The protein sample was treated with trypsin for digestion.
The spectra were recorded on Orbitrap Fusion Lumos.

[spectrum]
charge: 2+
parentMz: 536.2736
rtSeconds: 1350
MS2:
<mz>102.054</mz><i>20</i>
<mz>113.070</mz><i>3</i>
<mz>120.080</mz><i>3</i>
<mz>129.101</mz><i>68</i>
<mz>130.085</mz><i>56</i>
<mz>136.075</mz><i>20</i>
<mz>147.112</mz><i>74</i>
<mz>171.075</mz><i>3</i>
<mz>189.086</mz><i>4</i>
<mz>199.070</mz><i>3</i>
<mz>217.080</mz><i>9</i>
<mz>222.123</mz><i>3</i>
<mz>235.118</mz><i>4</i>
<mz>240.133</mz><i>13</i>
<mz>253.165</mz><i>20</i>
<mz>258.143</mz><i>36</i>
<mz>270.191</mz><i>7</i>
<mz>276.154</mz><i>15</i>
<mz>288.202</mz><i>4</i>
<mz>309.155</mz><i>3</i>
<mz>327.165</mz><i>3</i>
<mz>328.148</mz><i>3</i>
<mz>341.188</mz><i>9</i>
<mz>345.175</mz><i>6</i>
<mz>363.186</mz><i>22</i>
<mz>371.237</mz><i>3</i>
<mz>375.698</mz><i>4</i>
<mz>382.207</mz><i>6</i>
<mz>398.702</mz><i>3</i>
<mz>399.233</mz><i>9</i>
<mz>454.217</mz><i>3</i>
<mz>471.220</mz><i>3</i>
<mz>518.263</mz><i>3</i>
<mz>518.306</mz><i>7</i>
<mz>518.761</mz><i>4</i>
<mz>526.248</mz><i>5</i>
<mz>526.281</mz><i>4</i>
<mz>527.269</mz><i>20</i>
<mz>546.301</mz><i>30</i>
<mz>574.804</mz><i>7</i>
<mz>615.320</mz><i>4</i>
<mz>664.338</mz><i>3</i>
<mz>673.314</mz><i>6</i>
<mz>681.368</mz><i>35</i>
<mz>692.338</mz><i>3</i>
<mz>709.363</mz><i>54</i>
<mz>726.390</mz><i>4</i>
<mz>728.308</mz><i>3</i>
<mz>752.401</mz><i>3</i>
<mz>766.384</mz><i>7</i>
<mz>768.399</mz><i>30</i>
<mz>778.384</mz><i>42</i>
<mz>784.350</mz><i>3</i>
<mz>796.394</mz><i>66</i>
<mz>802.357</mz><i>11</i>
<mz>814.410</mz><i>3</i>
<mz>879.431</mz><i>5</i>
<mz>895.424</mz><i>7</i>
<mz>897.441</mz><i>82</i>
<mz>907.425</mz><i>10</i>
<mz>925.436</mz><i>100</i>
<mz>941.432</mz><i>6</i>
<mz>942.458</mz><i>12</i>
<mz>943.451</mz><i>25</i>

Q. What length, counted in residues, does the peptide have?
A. Residue count: 8.

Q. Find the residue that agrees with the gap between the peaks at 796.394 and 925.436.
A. The gap amounts to 129.042; the matching residue is glutamate (E) at residue mass 129.043.

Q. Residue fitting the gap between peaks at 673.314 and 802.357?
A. Delta = 129.043; match: glutamate (E) (residue mass 129.043).

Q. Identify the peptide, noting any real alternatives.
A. LREFYSEK [0.99]

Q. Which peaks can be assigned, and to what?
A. {"925.436": "b7+", "897.441": "a7+", "147.112": "y1+", "129.101": "y1-H2O+", "796.394": "b6+", "130.085": "y1-NH3+", "709.363": "b5+", "778.384": "b6-H2O+", "258.143": "y2-H2O+", "681.368": "a5+", "768.399": "a6+", "546.301": "b4+", "363.186": "y3+", "527.269": "p-H2O++", "102.054": "E immonium", "136.075": "Y immonium", "253.165": "b2-NH3+", "276.154": "y2+", "802.357": "y6+", "907.425": "b7-H2O+", "217.080": "internal SE", "399.233": "b3+", "518.306": "a4+", "270.191": "b2+", "941.432": "y7-NH3+", "382.207": "b3-NH3+", "345.175": "y3-H2O+", "673.314": "y5+", "526.248": "y4+", "189.086": "internal SE-CO", "784.350": "y6-H2O+", "199.070": "internal SE-H2O", "398.702": "b6++", "692.338": "b5-NH3+", "471.220": "y7-NH3++", "371.237": "a3+", "454.217": "b7-H2O++", "120.080": "F immonium"}

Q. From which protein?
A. Transcriptional regulator, AraC family (Fjoh_3893, A5FD07), residues 90 to 97.

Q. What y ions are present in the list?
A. y1, y2, y3, y4, y5 and y6.